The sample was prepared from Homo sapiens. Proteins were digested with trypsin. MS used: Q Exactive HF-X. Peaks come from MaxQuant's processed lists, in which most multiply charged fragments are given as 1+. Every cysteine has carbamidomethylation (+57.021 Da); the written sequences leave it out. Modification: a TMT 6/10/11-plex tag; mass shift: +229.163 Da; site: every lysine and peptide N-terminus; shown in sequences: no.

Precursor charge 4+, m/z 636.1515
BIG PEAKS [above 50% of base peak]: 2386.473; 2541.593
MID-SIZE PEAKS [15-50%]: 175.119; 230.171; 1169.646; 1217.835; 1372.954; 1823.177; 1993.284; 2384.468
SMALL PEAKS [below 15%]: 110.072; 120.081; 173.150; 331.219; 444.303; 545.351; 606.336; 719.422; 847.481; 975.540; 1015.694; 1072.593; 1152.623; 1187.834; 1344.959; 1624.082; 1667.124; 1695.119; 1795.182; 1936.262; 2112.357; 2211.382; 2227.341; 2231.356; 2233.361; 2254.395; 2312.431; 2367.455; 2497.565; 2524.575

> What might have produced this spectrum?
TITLKKPPGAQLGFNIR (confidence 0.99)

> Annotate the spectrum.
- 120.081: Imm-F
- 175.119: y_1
- 230.171: tag ion
- 331.219: b_1
- 444.303: b_2
- 545.351: b_3
- 606.336: y_5
- 719.422: y_6
- 847.481: y_7
- 975.540: y_9
- 1015.694: b_5
- 1072.593: y_10
- 1152.623: y_11-NH3
- 1169.646: y_11
- 1344.959: a_6
- 1372.954: b_6
- 1624.082: b_9
- 1667.124: a_10
- 1695.119: b_10
- 1795.182: a_11
- 1823.177: b_11
- 1936.262: b_12
- 1993.284: b_13
- 2211.382: y_16
- 2254.395: b_15
- 2541.593: prec

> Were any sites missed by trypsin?
Missed sites: 1, after K5.

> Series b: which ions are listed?
b1, b2, b3, b5, b6, b9, b10, b11, b12, b13 and b15.